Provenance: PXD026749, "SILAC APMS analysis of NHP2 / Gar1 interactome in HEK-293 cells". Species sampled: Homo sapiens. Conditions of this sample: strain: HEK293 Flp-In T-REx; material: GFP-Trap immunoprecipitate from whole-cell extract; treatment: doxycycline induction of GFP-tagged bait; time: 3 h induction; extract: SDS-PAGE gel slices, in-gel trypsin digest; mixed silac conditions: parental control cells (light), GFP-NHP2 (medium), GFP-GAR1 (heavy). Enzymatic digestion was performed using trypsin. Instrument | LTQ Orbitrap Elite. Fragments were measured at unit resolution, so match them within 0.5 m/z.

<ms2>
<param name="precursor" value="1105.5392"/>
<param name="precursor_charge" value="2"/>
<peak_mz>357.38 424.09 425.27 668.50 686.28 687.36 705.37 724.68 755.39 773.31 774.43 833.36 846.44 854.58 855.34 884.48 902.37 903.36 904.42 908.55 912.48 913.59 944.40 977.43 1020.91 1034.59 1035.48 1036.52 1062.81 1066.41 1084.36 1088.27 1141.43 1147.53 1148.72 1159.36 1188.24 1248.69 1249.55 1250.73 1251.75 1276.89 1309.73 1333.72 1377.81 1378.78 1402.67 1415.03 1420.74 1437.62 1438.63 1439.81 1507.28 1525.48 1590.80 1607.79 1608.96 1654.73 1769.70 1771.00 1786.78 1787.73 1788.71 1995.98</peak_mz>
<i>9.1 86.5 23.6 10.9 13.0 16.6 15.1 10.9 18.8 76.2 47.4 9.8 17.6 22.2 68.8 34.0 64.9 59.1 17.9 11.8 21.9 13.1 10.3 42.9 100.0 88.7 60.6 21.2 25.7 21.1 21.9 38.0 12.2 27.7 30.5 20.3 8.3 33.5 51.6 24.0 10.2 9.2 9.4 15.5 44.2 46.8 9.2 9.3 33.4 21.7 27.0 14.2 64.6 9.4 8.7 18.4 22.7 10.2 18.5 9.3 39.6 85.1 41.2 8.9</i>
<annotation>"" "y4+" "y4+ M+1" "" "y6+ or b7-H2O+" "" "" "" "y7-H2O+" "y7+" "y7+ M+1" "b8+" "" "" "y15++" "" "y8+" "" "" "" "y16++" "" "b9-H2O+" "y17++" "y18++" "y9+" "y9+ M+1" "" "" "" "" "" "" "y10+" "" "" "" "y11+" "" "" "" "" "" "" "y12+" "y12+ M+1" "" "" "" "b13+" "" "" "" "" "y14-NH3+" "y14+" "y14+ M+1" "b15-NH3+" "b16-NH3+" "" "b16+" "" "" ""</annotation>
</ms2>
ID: GLSEDTTEETLK[Label:2H(4)]ESFDGSVR[Label:13C(6)] [99%]
PTMs: a SILAC label on K12 and a heavy SILAC label on R20
Share of listed intensity explained: 54%
Protein's organism: Homo sapiens
Precursor neutral mass: 2209.064 Da
Order not fixed by the main ion series: G1-L2, T7-E8, S14-D16, G17-R20